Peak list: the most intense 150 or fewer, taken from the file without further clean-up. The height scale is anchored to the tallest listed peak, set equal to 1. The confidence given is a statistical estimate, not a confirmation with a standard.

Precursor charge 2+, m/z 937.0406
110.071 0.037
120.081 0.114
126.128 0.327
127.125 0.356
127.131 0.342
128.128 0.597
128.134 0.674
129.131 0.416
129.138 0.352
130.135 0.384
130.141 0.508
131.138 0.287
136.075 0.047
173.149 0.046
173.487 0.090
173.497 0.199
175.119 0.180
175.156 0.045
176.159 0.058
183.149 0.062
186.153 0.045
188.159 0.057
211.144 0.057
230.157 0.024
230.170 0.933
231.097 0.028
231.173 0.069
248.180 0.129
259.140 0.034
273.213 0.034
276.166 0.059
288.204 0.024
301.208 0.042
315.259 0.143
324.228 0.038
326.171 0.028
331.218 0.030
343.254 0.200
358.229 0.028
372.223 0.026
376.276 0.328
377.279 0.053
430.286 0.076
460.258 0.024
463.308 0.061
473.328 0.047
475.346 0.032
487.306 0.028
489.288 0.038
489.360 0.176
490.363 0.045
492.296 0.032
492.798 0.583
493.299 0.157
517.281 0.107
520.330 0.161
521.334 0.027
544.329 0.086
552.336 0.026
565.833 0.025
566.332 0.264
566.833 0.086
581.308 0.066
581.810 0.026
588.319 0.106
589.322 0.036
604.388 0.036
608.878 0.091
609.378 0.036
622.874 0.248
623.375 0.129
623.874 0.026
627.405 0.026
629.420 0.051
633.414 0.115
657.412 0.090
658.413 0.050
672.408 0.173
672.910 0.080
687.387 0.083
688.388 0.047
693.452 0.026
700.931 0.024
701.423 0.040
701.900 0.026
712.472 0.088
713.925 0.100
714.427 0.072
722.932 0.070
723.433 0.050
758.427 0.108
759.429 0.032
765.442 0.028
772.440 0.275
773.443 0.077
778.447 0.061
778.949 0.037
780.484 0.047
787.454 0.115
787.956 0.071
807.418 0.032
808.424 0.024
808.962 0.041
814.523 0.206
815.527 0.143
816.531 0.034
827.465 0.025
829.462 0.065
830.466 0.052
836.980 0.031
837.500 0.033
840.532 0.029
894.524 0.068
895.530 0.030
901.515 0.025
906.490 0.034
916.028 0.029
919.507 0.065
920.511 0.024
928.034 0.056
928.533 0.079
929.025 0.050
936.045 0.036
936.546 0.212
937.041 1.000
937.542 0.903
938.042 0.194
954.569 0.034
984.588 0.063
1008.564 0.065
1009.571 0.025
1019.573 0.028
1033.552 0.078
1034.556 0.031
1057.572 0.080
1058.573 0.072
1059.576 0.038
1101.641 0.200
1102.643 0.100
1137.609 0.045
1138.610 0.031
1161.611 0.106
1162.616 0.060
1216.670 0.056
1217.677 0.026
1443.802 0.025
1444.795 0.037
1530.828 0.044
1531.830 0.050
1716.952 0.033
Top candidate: [+229.1629]-LSGGIDFNQPLIITR
Certainty: 0.99
Not ruled out: none close
Mods: a TMT 6/10/11-plex tag on the N-terminus
Calculated monoisotopic mass: 1872.0672 Da
Explained intensity: 58%
Backbone bonds with an ion: 11 of 14
Order not shown by the fragments: P10-I13
Identified fragments: 120.081 (immonium F); 126.128 (reporter); 127.125 (reporter); 127.131 (reporter); 128.128 (reporter); 128.134 (reporter); 129.131 (reporter); 129.138 (reporter); 130.135 (reporter); 130.141 (reporter); 131.138 (reporter); 175.119 (y_1+); 230.170 (whole tag); 231.173 (whole tag 13C); 259.140 (y_2-NH3+); 276.166 (y_2+); 315.259 (a_1+); 324.228 (PLI internal); 343.254 (b_1+); 372.223 (y_3-NH3+); 430.286 (b_2+); 487.306 (b_3+); 544.329 (b_4+); 629.420 (a_5+); 657.412 (b_5+); 658.413 (b_5+ 13C); 712.472 (y_6+); 772.440 (b_6+); 773.443 (b_6+ 13C); 840.532 (y_7+); 919.507 (b_7+); 920.511 (b_7+ 13C); 928.034 (prec-H2O++); 928.533 (prec-NH3++); 937.041 (prec++); 937.542 (prec++ 13C); 938.042 (prec++ 13C2); 954.569 (y_8+); 1033.552 (b_8+); 1034.556 (b_8+ 13C); 1101.641 (y_9+); 1102.643 (y_9+ 13C); 1161.611 (b_9+); 1162.616 (b_9+ 13C); 1216.670 (y_10+); 1217.677 (y_10+ 13C); 1443.802 (y_13+); 1444.795 (y_13+ 13C); 1530.828 (y_14+); 1531.830 (y_14+ 13C)
Further peaks fit a co-eluting peptide: [+229.1629]-ASEAVAALDPLDLK[+229.1629] (2+, m/z 936.05): 376.276 (y_1+); 489.360 (y_2+); 517.281 (b_3+); 588.319 (b_4+); 604.388 (y_3+); 687.387 (b_5+); 758.427 (b_6+); 814.523 (y_5+); 829.462 (b_7+); 1057.572 (b_9+)

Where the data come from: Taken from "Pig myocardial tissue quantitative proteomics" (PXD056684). Derived from Sus scrofa domesticus. Protease used: trypsin. Fragmentation: HCD; instrument: Orbitrap Fusion.